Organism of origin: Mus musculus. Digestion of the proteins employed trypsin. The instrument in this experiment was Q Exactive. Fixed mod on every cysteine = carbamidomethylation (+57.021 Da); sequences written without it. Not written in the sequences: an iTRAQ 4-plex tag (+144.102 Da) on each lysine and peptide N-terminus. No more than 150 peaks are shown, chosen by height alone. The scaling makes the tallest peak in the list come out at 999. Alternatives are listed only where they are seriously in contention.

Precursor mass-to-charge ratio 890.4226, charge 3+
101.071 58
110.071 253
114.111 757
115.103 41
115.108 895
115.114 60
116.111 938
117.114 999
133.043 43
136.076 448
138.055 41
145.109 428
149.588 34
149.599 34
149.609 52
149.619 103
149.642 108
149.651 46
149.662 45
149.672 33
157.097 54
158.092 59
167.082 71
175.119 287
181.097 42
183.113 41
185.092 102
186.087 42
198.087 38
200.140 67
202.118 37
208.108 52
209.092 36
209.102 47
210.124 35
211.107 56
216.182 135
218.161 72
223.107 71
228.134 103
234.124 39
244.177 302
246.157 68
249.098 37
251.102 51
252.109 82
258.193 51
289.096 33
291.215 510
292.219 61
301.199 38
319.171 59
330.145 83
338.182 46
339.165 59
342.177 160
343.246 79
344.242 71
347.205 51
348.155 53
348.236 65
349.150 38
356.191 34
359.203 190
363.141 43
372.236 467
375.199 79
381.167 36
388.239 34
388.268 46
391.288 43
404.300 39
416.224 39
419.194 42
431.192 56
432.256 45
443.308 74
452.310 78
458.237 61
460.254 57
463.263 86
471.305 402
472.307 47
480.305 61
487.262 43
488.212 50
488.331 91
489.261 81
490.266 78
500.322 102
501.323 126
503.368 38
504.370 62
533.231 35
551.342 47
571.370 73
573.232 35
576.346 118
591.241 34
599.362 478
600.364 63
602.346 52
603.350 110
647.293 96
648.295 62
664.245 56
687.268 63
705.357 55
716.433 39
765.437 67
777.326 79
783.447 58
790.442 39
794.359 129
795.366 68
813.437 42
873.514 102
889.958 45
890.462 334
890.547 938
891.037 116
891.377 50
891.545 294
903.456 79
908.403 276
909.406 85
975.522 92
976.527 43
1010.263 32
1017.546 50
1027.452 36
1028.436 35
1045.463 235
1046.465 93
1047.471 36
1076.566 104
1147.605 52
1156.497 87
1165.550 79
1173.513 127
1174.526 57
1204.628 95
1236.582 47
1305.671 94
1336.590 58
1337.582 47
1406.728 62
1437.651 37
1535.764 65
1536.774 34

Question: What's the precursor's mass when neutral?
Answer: 2668.246 Da = 3 × (m/z − 1.00728).

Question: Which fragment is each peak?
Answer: 117.114 tag reporter, 116.111 tag reporter, 115.108 tag reporter, 114.111 tag reporter, 599.362 b4, 372.236 b2, 136.076 immonium Y, 145.109 cleaved tag, 471.305 b3, 244.177 b1, 175.119 y1, 908.403 y7, 110.071 immonium H, 1045.463 y8, 359.203 y3, 342.177 y3-NH3, 216.182 a1, 794.359 y6, 1173.513 y9, 228.134 internal-QV, 185.092 internal-PS, 647.293 y5, 1046.465 y8 13C, 1156.497 y9-NH3, 909.406 y7 13C, 330.145 internal-PSY-H2O, 252.109 internal-HN, 443.308 a3, 571.370 a4, 167.082 internal-PS-H2O, 223.107 internal-SY-CO, 344.242 a2, 795.366 y6 13C, 200.140 internal-QV-CO, 765.437 b6-H2O, 600.364 b4 13C, 648.295 y5 13C, 115.114 tag reporter, 158.092 y1-NH3, 783.447 b6, 1336.590 y10, 101.071 immonium Q, 1174.526 y9 13C, 157.097 internal-PS-CO, 348.155 internal-PSY, 251.102 internal-SY, 1017.546 b8, 472.307 b3 13C, 1337.582 y10 13C, 487.262 y4, 133.043 immonium C(cam), 186.087 internal-AN, 419.194 internal-PSYA, 115.103 tag reporter, 349.150 internal-YAN, 1027.452 y8-H2O, 1047.471 y8 13C2, 1028.436 y8-NH3, 533.231 internal-PSYAN, 356.191 internal-QVQ, 289.096 internal-CQ

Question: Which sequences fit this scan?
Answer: VQVQPSYANTTYQHNFCQPSR
Chance of being right: 0.99

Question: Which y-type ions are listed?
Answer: y1, y3, y4, y5, y6, y7, y8, y9 and y10.